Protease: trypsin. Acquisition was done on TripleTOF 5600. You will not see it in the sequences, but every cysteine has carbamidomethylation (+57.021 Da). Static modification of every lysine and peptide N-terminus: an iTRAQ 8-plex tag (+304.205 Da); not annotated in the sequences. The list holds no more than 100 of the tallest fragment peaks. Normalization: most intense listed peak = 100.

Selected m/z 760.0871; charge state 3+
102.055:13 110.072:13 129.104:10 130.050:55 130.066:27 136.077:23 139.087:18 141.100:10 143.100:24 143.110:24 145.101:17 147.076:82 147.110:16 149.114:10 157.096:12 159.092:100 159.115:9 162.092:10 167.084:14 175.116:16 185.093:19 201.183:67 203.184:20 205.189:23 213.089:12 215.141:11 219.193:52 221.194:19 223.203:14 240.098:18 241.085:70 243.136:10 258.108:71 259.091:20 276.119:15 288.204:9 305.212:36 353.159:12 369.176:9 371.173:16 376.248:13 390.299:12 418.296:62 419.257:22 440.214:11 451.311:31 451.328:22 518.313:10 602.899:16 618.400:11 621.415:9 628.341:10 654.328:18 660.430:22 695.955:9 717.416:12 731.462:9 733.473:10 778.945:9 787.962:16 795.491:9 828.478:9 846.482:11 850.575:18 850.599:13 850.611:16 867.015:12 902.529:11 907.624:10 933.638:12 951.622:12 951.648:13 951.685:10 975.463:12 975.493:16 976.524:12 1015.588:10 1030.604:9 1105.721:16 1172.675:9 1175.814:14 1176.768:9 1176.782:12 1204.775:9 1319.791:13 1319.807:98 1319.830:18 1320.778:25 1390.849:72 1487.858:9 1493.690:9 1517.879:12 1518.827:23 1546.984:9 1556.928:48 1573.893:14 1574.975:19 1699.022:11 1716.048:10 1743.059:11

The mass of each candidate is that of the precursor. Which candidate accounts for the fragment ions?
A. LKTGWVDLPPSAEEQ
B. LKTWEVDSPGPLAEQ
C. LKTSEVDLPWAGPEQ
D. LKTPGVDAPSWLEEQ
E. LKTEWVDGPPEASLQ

D, sequence LKTPGVDAPSWLEEQ. A count of matched b and y ions gives 6 for A, 5 for B, 5 for C, 11 for D and 4 for E.

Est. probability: 99%
Fragment assignments: 102.055: immonium E; 130.050: y1-NH3; 147.076: y1; 159.092: immonium W; 258.108: y2-H2O; 259.091: y2-NH3; 276.119: y2; 305.212: whole tag; 353.159: int PSW-H2O; 369.176: int PGVD; 371.173: int PSW; 390.299: a1; 418.296: b1; 440.214: int PGVDA; 602.899: b6++; 787.962: b10++; 850.599: b2; 933.638: b3-H2O; 951.648: b3; 1105.721: b5; 1204.775: b6; 1319.807: b7; 1390.849: b8; 1556.928: b10-H2O